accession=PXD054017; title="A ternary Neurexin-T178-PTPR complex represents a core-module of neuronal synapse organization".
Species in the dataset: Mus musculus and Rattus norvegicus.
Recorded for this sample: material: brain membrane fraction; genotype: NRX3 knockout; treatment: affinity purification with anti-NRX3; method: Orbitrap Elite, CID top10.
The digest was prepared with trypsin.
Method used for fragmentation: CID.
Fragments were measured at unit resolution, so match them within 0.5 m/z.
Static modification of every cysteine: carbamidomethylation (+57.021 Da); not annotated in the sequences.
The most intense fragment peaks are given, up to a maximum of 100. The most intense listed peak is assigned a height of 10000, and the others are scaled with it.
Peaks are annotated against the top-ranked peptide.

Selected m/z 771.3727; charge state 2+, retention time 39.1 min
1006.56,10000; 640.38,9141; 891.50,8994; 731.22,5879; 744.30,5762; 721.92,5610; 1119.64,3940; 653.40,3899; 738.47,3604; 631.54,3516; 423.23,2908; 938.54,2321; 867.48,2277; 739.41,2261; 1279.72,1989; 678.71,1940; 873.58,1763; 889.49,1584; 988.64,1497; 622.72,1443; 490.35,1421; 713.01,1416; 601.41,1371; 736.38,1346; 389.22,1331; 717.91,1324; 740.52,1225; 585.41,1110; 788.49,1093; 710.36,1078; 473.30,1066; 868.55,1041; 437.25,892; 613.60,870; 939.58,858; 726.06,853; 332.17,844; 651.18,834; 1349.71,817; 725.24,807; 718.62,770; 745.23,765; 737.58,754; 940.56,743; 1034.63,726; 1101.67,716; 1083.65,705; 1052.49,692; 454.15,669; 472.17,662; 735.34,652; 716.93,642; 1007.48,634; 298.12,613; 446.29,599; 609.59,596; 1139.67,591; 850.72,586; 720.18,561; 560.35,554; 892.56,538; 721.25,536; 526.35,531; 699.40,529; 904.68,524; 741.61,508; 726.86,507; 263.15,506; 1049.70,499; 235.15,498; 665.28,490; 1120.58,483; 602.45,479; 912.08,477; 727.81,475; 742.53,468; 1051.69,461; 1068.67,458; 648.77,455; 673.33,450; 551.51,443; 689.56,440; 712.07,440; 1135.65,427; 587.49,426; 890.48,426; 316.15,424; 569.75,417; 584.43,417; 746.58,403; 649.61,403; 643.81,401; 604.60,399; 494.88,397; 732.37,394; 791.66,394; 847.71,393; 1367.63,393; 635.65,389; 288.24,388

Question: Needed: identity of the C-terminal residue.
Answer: Arginine [R].

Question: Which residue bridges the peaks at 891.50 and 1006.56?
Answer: Observed difference: 115.06. Matching residue: aspartate (D). Residue mass: 115.03.

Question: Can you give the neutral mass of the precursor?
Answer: 1540.731 Da. Working: subtract the proton mass 1.00728 from the m/z, then multiply by 2.

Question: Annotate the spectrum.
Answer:
288.24 → y2 +IR
389.22 → y3 +T
490.35 → y4 +T
653.40 → y5 +Y
891.50 → y7 +HT
446.29 → y7++
1006.56 → y8 +D
1119.64 → y9 +I
560.35 → y9++
1279.72 → y10 +C
640.38 → y10++
721.92 → y11++ +Y
263.15 → b2 +VY
423.23 → b3 +C
788.49 → b6 +IDH
889.49 → b7 +T
1052.49 → b8 +Y
1367.63 → b11 +TTI
473.30 → y4-NH3
736.38 → y6-H2O
873.58 → y7-H2O
437.25 → y7-H2O++
1101.67 → y9-H2O
631.54 → y10-H2O++
713.01 → y11-H2O++
1349.71 → b11-H2O
235.15 → a2
737.58 → y6-H2O isotope
890.48 → b7 isotope
892.56 → y7 isotope
1007.48 → y8 isotope
1120.58 → y9 isotope

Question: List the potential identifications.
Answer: VYCIDHTYTTIR (confidence 0.99)

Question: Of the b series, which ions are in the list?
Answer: b2, b3, b6, b7, b8 and b11.